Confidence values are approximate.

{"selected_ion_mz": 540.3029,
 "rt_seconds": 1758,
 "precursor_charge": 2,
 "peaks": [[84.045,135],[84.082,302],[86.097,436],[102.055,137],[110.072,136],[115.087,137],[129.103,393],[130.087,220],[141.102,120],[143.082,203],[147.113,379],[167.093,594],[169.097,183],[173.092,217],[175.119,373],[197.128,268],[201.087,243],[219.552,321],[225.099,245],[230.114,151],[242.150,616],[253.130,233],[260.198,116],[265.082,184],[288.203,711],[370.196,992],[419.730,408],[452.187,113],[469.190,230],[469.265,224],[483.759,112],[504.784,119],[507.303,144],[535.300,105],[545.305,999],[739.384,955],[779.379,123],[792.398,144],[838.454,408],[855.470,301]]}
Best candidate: AAVVH[Carbamidomethyl]GAELR (confidence 0.75)
Measured neutral mass: 1078.591 Da
Assigned peaks:
| m/z | ion |
|---|---|
| 84.05 | imm. E-H2O |
| 86.10 | imm. L/I |
| 102.06 | imm. E |
| 110.07 | imm. H |
| 115.09 | a2 |
| 143.08 | b2 |
| 173.09 | internal AE-CO |
| 175.12 | y1 |
| 201.09 | internal AE |
| 242.15 | b3 |
| 288.20 | y2 |
| 370.20 | y6++ |
| 419.73 | y7++ |
| 452.19 | internal H[Carbamidomethyl]GAE |
| 469.27 | y8++ |
| 504.78 | y9++ |
| 507.30 | a5 |
| 535.30 | b5 |
| 545.31 | y5 |
| 739.38 | y6 |
| 792.40 | b8 |
| 838.45 | y7 |

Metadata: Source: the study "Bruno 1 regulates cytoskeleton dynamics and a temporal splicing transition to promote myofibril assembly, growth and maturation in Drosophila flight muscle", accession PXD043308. Sample source (organism): Drosophila melanogaster. Recorded for this sample: material: flight muscle. The digestion used trypsin. Instrument: Q Exactive HF, HCD.